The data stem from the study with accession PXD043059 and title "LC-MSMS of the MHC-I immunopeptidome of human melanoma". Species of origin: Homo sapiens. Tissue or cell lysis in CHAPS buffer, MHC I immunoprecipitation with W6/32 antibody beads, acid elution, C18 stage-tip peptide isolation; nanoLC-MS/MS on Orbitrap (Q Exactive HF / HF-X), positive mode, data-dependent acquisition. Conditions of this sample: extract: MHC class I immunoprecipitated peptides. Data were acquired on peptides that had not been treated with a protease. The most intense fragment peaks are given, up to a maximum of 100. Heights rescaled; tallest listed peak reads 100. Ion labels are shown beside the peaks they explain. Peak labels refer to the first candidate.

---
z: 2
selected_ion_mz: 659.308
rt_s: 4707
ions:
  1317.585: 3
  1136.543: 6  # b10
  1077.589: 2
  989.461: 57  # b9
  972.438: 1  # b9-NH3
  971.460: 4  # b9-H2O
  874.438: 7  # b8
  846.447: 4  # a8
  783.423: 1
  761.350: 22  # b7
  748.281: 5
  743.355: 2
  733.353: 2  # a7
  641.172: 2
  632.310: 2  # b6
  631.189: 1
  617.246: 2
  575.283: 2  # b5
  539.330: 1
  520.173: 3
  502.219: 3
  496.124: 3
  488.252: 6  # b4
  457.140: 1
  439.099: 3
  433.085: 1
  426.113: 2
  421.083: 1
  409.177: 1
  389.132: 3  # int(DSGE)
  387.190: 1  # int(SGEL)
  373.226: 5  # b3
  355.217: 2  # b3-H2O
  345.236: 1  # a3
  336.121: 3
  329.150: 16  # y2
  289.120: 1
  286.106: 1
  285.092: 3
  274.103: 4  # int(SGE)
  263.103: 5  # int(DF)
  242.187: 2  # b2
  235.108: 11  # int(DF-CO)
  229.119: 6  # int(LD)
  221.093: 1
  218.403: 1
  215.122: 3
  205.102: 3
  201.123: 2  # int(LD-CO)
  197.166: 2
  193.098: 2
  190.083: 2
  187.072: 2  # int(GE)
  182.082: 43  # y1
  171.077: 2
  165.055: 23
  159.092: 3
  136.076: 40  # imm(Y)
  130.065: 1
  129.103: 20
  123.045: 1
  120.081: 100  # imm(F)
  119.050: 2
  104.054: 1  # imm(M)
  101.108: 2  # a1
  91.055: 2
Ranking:
- KIMDSGELDFY | 0.99
Calculated mass: 1316.5959 Da
Backbone bonds with an ion: 9 of 10
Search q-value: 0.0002
Protein: Glucocorticoid modulatory element-binding protein 2 (GMEB2, Q9UKD1)
Protein positions: 155-165
Organism: Homo sapiens
Precursor neutral mass: 1316.601 Da